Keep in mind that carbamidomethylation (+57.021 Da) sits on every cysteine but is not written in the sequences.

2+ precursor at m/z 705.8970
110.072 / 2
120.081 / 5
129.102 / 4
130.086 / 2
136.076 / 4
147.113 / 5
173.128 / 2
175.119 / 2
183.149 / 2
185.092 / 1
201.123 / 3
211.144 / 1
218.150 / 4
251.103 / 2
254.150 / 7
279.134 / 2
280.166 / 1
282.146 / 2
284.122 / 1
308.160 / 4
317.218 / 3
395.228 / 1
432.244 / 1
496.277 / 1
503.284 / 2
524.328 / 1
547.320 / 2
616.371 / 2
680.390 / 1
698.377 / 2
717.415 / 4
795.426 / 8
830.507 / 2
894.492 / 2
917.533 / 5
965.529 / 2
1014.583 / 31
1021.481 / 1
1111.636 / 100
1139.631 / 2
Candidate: [+27.9949]-ASLPPSLTIADVAK [0.75]; or AS[+27.9949]LPPSLTIADVAK [0.15]
Assignments for the leading candidate: y1 147.113, y2 218.150, y3 317.218, y4 432.244, y5 503.284, y6 616.371, y7 717.415, y8 830.507, y9 917.533, y10 1014.583, y11 1111.636, b8 795.426, y1-H2O 129.102, y1-NH3 130.086, y2-NH3 201.123, y11-H2O 2+ 547.320, b3-H2O 282.146, LP-CO internal 183.149, PS internal 185.092, LP internal 211.144, SLPP internal 395.228, PPSLT internal 496.277

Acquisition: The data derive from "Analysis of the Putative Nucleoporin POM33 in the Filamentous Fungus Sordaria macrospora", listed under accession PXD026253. Sample source (organism): Sordaria macrospora. The study asks which proteins interact with the putative nucleoporin POM33 in Sordaria macrospora, and whether it anchors the STRIPAK complex. TagRFP-T pulldowns from a POM33-TagRFP-T complemented deletion strain were compared with a free TagRFP-T control strain, with three biological replicates in two independent experiments, followed by label-free quantification. Mycelium grown 3 d in liquid BMM; anti-TagRFP-T immunoprecipitation on Protein G Dynabeads; SDS-PAGE, lanes cut into 4 pieces, tryptic in-gel digestion, C18 StageTips; nanoLC C18 94 min gradient, Q Exactive HF, top10 HCD DDA; MaxQuant LFQ. Experimental condition: material: mycelium; medium: biomalt maize medium (BMM), liquid; time: 3 days growth; extract: anti-TagRFP-T pulldown, in-gel tryptic digest. The protease here was trypsin. Acquisition instrument: Q Exactive HF. The peak lists were processed by MaxQuant, which moves fragments of known charge to their 1+ m/z.